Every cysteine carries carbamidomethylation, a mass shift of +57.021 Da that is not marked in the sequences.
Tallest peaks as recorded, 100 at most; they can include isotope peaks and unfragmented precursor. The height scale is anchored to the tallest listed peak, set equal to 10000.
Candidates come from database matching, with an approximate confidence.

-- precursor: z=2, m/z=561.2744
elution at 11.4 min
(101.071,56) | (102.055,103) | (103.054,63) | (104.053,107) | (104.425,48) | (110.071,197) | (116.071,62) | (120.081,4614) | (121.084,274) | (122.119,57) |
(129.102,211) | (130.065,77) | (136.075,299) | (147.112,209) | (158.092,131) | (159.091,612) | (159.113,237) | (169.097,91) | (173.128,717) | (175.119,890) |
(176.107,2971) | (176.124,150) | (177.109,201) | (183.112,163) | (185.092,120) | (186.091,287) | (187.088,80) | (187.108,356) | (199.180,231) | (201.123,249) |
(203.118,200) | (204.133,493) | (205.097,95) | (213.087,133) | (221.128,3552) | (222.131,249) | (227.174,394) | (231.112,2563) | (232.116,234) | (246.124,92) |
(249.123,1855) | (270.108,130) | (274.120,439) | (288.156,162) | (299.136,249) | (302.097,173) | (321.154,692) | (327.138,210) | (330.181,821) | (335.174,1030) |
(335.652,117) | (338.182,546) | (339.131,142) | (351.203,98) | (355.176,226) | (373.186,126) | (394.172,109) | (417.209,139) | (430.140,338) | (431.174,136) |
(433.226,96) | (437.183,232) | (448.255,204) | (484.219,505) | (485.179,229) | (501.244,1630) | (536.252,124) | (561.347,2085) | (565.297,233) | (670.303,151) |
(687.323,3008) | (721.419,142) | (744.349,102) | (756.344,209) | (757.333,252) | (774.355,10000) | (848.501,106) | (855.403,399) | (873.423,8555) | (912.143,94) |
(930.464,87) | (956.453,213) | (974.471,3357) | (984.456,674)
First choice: FTVSWYYR [very strong]
Modified residues: none; Molecular formula: C56H72N12O13; Error: +0.1 ppm; Explained intensity: 78%; Measured neutral mass: 1120.534 Da; Residues the ladder does not order: none
Annotated peaks: 774.355 [y5]; 873.423 [y6]; 120.081 [Imm-F]; 221.128 [a2]; 974.471 [y7]; 687.323 [y4]; 231.112 [b2-H2O]; 249.123 [b2]; 501.244 [y3]; 175.119 [y1]; 330.181 [b3-H2O]; 173.128 [internal-TV-CO]; 321.154 [y2-NH3]; 159.091 [Imm-W]; 338.182 [y2]; 484.219 [y3-NH3]; 274.120 [internal-SW]; 187.108 [internal-VS]; 136.075 [Imm-Y]; 121.084 [Imm-F isotope]; 757.333 [y5-NH3]; 201.123 [internal-TV]; 222.131 [a2 isotope]; 159.113 [internal-VS-CO]; 232.116 [b2-H2O isotope]; 437.183 [internal-SWY]; 355.176 [internal-VSW-H2O]; 956.453 [y7-H2O]; 756.344 [y5-H2O]; 183.112 [internal-TV-H2O]; 288.156 [internal-TVS]; 670.303 [y4-NH3]; 176.124 [y1 isotope]; 417.209 [b4-H2O]; 158.092 [y1-NH3]; 373.186 [internal-VSW]; 536.252 [internal-VSWY]; 335.652 [y4-NH3++]; 246.124 [internal-SW-CO]; 169.097 [internal-VS-H2O]

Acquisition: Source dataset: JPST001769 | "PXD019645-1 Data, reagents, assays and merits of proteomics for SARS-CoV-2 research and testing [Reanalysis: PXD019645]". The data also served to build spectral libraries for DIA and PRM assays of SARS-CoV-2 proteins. Protein cleavage by trypsin. The measurements were made on Orbitrap Fusion Lumos.